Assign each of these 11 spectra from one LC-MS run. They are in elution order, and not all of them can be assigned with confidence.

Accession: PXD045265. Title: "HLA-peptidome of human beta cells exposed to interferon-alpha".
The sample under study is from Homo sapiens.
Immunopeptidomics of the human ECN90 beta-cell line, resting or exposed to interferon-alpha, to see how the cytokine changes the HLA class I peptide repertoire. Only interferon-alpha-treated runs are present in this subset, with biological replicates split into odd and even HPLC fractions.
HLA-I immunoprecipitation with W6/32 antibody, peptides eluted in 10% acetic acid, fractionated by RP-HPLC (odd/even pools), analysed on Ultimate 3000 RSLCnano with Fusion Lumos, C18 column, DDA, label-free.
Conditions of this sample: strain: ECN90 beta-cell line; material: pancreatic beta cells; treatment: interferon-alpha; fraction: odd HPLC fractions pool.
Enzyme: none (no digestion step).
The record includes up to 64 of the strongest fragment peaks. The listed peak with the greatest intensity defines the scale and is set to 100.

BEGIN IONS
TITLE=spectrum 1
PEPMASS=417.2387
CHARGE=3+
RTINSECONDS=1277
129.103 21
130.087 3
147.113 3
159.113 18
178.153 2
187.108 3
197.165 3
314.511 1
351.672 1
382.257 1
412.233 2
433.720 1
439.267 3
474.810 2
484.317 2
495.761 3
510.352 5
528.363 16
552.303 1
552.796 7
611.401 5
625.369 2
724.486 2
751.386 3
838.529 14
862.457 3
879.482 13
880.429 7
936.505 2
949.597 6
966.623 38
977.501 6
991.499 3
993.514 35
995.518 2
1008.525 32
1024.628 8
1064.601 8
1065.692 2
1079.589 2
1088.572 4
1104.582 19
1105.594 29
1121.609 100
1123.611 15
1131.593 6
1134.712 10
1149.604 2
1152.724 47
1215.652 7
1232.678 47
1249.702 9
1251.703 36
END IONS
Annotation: y1 +K at 147.113, y6 at 879.482, y7 +E at 1008.525, y8 +I at 1121.609, b8++ at 552.303, y1-H2O at 129.103, y1-NH3 at 130.087, y6-NH3 at 862.457, y7-NH3 at 991.499, y7-H2O++ at 495.761, y8-NH3 at 1104.582, y8-NH3++ at 552.796, parent at 1249.702
Best hit: KIEQRERYK
Confidence in the match: confident, 99%
Error: +0.3 ppm; Taxon: Homo sapiens

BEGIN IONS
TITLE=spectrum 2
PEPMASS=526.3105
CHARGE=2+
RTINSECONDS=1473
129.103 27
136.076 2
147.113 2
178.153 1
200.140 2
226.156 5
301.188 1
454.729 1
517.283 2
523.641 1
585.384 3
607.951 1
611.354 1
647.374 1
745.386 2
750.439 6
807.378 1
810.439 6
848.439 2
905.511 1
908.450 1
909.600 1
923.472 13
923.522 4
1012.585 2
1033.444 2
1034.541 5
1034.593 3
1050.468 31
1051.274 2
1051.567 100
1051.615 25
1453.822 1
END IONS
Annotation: y1 +K at 147.113, y6 at 647.374, y7 +Y at 810.439, y8 +I at 923.522, b8 at 905.511, y1-H2O at 129.103, parent at 1051.615, imm Y at 136.076
Best hit: KIYKSDGIK
Confidence in the match: fairly confident, 90%
Error: -0.9 ppm; Taxon: Homo sapiens

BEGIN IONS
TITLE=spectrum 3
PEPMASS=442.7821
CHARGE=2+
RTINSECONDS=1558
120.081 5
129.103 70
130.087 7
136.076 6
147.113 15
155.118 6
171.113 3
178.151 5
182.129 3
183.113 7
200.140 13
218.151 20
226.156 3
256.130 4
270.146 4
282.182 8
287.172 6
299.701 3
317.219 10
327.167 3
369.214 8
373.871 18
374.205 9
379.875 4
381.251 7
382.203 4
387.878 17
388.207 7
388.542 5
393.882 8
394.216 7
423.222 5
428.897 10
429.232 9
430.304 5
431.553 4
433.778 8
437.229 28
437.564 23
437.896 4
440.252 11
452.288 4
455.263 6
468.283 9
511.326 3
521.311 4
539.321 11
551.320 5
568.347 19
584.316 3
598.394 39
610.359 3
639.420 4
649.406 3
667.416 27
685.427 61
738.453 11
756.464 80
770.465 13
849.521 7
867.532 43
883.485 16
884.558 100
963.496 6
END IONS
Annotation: y1 +K at 147.113, y2 +A at 218.151, y3 +V at 317.219, y4 +L at 430.304, y6 +PA at 598.394, y6++ at 299.701, y7 +S at 685.427, y8 +A at 756.464, b2 +KA at 200.140, b3 +S at 287.172, b5 +PA at 455.263, b6 +L at 568.347, b7 +V at 667.416, b8 +A at 738.453, y1-H2O at 129.103, y1-NH3 at 130.087, b2-H2O at 182.129, b2-NH3 at 183.113, b3-NH3 at 270.146, b6-NH3 at 551.320, b7-H2O at 649.406, a7 at 639.420, parent-H2O++ at 433.778, parent at 884.558, internal VA at 171.113, internal ASP at 256.130, internal PAL at 282.182, internal ASPA at 327.167, internal SPAL at 369.214, internal PALV at 381.251, internal PALVA at 452.288
Best hit: KASPALVAK
Confidence in the match: confident, 99%
Error: +0.6 ppm; Taxon: Homo sapiens

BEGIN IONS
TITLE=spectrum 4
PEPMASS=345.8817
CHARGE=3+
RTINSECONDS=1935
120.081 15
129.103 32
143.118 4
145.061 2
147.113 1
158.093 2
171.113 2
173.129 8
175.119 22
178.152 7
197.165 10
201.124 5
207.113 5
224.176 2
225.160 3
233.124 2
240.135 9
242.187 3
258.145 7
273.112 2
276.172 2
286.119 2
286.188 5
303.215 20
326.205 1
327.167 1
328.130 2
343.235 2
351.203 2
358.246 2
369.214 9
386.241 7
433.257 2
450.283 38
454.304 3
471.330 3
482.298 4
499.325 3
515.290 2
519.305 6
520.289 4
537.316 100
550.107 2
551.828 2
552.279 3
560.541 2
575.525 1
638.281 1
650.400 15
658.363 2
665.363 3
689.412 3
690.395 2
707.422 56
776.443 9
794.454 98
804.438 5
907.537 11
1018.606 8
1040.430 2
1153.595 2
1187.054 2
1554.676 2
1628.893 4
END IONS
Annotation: y1 +R at 175.119, y2 +K at 303.215, y3 +F at 450.283, y4 +S at 537.316, y5 +L at 650.400, y6 +G at 707.422, y7 +S at 794.454, y8 +L at 907.537, b2 +KL at 242.187, b4 +SG at 386.241, b5 +L at 499.325, y1-NH3 at 158.093, y2-NH3 at 286.188, y3-NH3 at 433.257, y4-H2O at 519.305, y4-NH3 at 520.289, y6-H2O at 689.412, y6-NH3 at 690.395, y7-H2O at 776.443, b2-H2O at 224.176, b2-NH3 at 225.160, b4-NH3 at 369.214, b5-NH3 at 482.298, a4 at 358.246, a5 at 471.330, internal GL-CO at 143.118, internal SG at 145.061, internal GL at 171.113, internal LS-CO at 173.129, internal LS at 201.124, internal LSG-H2O at 240.135, internal LSG at 258.145, internal FK at 276.172, imm F at 120.081
Best hit: KLSGLSFKR
Confidence in the match: confident, 99%
Error: -0.4 ppm; Taxon: Homo sapiens

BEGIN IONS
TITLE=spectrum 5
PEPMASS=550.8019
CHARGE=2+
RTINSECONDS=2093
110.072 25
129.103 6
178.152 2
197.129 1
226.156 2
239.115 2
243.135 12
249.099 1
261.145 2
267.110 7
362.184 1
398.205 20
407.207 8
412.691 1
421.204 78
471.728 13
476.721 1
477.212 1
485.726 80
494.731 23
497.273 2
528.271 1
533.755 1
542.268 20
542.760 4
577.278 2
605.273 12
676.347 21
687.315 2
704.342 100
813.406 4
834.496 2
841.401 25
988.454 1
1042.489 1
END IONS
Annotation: y8 at 834.496, b2 +HE at 267.110, b2-H2O at 249.099, a2 at 239.115, imm H at 110.072
Best hit: HESVSKISTI
Confidence in the match: tentative, 60%
Also possible: anything else [tentative, 40%]
Further peaks fit a co-eluting peptide: RETSMVHEL/2 at m/z 551.27, with y2 at 261.145, y3 at 398.205, y4 at 497.273, b5 at 605.273, b6 at 704.342, b7 at 841.401

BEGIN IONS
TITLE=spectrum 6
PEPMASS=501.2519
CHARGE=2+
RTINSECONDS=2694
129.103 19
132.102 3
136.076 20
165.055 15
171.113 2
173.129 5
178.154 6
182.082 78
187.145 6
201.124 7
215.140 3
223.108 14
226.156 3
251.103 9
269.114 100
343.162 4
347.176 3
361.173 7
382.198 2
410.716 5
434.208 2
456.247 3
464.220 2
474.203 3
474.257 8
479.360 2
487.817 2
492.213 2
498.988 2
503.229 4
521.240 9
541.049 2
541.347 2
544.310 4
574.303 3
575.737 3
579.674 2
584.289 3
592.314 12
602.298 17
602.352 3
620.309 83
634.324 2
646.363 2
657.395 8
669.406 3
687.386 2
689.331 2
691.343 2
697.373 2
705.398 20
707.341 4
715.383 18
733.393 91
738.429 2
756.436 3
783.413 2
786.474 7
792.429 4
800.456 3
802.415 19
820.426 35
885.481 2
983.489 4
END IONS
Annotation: y1 +Y at 182.082, y2 +S at 269.114, y3 +I at 382.198, b3 +KMS at 347.176, b4 +S at 434.208, b5 +S at 521.240, b6 +V at 620.309, b7 +I at 733.393, b8 +S at 820.426, b8++ at 410.716, y2-H2O at 251.103, b5-H2O at 503.229, b6-H2O at 602.298, b7-H2O at 715.383, b8-H2O at 802.415, a6 at 592.314, a7 at 705.398, a8 at 792.429, internal IS-CO at 173.129, internal IS at 201.124, internal SSSV at 361.173, imm Y at 136.076
Best hit: KMSSSVISY
Confidence in the match: confident, 99%
Error: -0.7 ppm; Taxon: Homo sapiens

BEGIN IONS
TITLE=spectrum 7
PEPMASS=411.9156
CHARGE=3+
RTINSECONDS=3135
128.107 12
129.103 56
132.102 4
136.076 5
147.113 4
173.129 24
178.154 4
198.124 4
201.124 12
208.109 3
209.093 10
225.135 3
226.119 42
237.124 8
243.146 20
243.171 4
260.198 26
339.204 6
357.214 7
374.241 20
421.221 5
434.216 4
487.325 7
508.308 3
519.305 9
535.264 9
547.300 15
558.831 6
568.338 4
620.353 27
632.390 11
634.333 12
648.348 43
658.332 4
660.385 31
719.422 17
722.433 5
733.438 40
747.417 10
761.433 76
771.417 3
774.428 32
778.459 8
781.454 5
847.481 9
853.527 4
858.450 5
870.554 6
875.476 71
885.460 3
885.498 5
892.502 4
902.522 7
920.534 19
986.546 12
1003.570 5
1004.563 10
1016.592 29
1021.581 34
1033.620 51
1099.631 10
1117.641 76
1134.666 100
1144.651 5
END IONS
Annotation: y1 +L at 132.102, y2 +K at 260.198, y3 +N at 374.241, y4 +I at 487.325, y7 +RNL at 870.554, y8 +Y at 1033.620, y9 +T at 1134.666, b2 +VT at 201.124, b5 +YRN at 634.333, b6 +L at 747.417, y2-NH3 at 243.171, y3-NH3 at 357.214, y7-NH3 at 853.527, y8-NH3 at 1016.592, y9-NH3 at 1117.641, y9-H2O++ at 558.831, a2 at 173.129, a6 at 719.422, internal TYR at 421.221, internal YRN at 434.216, internal TYRN at 535.264, internal YRNL at 547.300, imm Y at 136.076
Best hit: VTYRNLINKL
Confidence in the match: confident, 99%
Error: +0.7 ppm; Taxon: Homo sapiens

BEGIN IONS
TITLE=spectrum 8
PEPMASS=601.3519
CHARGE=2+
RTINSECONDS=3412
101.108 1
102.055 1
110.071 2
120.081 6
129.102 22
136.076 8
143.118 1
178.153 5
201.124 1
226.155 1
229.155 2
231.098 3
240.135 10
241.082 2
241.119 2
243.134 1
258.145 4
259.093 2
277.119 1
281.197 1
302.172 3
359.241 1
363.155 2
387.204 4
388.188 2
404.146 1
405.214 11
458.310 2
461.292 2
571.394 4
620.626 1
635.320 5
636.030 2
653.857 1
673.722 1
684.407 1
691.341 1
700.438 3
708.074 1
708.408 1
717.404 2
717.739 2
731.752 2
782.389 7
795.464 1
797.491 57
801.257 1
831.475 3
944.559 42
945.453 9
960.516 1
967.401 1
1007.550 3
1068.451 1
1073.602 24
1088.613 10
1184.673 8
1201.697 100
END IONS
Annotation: y3 +ARI at 359.241, y4 +V at 458.310, y5 +L at 571.394, y6 +E at 700.438, y7 +P at 797.491, y8 +F at 944.559, y9 +E at 1073.602, b2 +KE at 258.145, b3 +F at 405.214, b2-H2O at 240.135, b2-NH3 at 241.119, b3-H2O at 387.204, b3-NH3 at 388.188, a1 at 101.108, parent at 1201.697, internal EL at 243.134, internal EF at 277.119, imm E at 102.055, imm F at 120.081
Best hit: KEFPELVARI
Confidence in the match: confident, 99%
Error: +2.2 ppm; Taxon: Homo sapiens

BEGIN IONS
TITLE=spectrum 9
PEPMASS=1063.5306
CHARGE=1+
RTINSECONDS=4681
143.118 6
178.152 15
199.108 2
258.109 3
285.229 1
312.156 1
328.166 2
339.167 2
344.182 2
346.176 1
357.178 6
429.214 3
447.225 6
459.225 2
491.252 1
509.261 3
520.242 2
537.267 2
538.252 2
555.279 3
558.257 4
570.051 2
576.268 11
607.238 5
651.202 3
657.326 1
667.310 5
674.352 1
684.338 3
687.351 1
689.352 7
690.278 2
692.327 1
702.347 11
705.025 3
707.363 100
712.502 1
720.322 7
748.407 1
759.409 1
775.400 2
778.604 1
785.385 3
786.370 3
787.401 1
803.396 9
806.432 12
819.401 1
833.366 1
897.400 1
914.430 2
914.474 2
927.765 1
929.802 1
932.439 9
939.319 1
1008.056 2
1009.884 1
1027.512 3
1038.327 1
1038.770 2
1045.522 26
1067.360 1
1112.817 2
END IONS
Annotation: y4 at 509.261, y6 +PT at 707.363, y7 +V at 806.432, b2 +QE at 258.109, b3 +V at 357.178, b5 +PT at 555.279, b6 +F at 702.347, b7 +T at 803.396, b8 +E at 932.439, y3-H2O at 344.182, y4-H2O at 491.252, y6-H2O at 689.352, b5-H2O at 537.267, b5-NH3 at 538.252, b6-H2O at 684.338, b7-H2O at 785.385, b7-NH3 at 786.370, b8-H2O at 914.430, a6 at 674.352, a7 at 775.400, parent-H2O at 1045.522, internal PT at 199.108, internal PTF-H2O at 328.166, internal PTF at 346.176, internal PTFT at 447.225, internal PTFTE at 576.268
Best hit: QEVPTFTEL
Confidence in the match: confident, 99%
Error: -0.0 ppm; Taxon: Homo sapiens

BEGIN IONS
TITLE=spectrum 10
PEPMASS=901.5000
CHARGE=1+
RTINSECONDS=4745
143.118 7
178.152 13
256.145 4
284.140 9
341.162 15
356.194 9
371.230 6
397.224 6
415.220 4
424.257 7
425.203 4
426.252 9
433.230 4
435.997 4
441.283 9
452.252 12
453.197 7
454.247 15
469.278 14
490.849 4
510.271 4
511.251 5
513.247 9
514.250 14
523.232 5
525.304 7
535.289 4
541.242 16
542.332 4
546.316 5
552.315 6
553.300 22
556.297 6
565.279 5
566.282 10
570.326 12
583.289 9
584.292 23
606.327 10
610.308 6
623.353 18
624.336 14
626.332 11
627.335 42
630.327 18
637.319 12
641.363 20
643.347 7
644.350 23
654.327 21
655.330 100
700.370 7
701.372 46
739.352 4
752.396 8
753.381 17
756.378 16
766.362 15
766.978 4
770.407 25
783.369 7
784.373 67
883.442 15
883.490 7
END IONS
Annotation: y4 at 433.230, y5 +L at 546.316, b4 at 356.194, b5 +L at 469.278, b6 +T at 570.326, b7 +A at 641.363, b8 +E at 770.407, y4-H2O at 415.220, b5-NH3 at 452.252, b6-H2O at 552.315, b6-NH3 at 553.300, b7-H2O at 623.353, b7-NH3 at 624.336, b8-H2O at 752.396, b8-NH3 at 753.381, a2 at 143.118, a5 at 441.283, a6 at 542.332, parent-H2O at 883.490
Best hit: GLANLTAEL
Confidence in the match: confident, 99%
Error: +1.2 ppm; Taxon: Homo sapiens

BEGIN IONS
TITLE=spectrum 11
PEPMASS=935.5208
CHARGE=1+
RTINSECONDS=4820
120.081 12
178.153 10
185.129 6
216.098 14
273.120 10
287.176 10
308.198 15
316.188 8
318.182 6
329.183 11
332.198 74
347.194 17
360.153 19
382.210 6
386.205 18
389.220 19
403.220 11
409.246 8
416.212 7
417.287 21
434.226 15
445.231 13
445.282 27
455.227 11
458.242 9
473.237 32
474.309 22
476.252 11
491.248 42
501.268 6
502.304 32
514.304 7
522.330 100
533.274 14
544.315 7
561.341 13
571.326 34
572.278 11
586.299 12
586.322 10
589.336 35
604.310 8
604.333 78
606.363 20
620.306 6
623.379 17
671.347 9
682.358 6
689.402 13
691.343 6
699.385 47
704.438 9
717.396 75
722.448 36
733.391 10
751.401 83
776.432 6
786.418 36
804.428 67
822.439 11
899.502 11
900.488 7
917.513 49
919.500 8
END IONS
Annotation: y3 +QSL at 347.194, y4 +S at 434.226, y5 +G at 491.248, y6 +L at 604.333, y7 +F at 751.401, y8 +A at 822.439, b2 +LA at 185.129, b3 +F at 332.198, b4 +L at 445.282, b5 +G at 502.304, b6 +S at 589.336, b7 +Q at 717.396, b8 +S at 804.428, y3-H2O at 329.183, y4-H2O at 416.212, y5-H2O at 473.237, y6-H2O at 586.322, y7-H2O at 733.391, b6-H2O at 571.326, b7-H2O at 699.385, b8-H2O at 786.418, a4 at 417.287, a5 at 474.309, a6 at 561.341, a7 at 689.402, a8 at 776.432, parent-H2O at 917.513, internal SQ at 216.098, internal GSQ at 273.120, internal FLG at 318.182, internal GSQS at 360.153, internal LGSQ at 386.205, internal AFLG at 389.220, imm F at 120.081
Best hit: LAFLGSQSL
Confidence in the match: confident, 99%
Error: +1.2 ppm; Taxon: Homo sapiens